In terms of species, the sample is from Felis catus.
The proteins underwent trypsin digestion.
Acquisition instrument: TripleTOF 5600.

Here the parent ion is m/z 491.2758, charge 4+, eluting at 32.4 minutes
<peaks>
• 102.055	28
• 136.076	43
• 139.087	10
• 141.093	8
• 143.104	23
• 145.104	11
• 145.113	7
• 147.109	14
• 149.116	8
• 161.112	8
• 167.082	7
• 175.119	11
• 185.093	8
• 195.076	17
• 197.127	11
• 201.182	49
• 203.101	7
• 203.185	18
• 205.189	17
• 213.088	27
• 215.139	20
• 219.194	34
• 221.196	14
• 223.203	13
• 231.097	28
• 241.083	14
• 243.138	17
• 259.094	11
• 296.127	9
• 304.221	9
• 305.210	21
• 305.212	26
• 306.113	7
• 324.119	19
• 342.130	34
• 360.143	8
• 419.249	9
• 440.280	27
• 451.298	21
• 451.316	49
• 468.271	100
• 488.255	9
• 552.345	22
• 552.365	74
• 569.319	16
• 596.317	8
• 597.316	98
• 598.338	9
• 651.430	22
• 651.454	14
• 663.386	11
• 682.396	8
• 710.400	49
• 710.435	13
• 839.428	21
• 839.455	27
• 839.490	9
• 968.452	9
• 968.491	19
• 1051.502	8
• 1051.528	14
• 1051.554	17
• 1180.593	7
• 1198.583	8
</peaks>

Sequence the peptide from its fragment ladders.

With a charge of 4+, the precursor at m/z 491.2758 amounts to 1961.074 Da as a neutral molecule.

y-ion ladder, read starting at the C-terminus, from H2O plus a proton (19.018):
y1 451.316: +432.298 = K(+304.21)
y2 552.365: +101.049 = T
y3 651.430: +99.065 = V
From the final y ion to the whole peptide (MH+): 1310.65 = a gap, not read here

b ladder (N-terminus first), start = proton (1.007):
b1 468.271: +467.264 = Y with the terminal +304.21
b2 597.316: +129.045 = E
b3 710.400: +113.084 = L/I
b4 839.455: +129.055 = E
b5 968.491: +129.036 = E
b7 1198.583: +230.092 = a gap that may be E + T, or M + V (this step gives no order)

Joining the ladders at b 1198.583 and y 651.430: 113.08 = L/I

These steps get as far as [iTRAQ8plex]-YELEE[230.092]LVTK[iTRAQ8plex], leaving the gaps open. L is written for L/I.

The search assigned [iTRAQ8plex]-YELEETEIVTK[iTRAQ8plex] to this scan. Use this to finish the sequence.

230.092 Da is TE, whose residues add up to 230.090.
Whole peptide: calculated 1961.082 Da, measured 1961.074.

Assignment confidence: almost certain
Assignments:
b1	468.271
b2	597.316
y2	552.365
y1	451.316
b3	710.400
imm(Y)	136.076
ET internal	231.097
imm(E)	102.055
ET-H2O internal	213.088
b4	839.455
a1	440.280
cleaved tag	305.212
y3	651.430
b5	968.491
a2	569.319
EE-H2O internal	241.083
b6-H2O	1051.528
EE internal	259.094
a3	682.396
b7	1198.583
ET-CO internal	203.101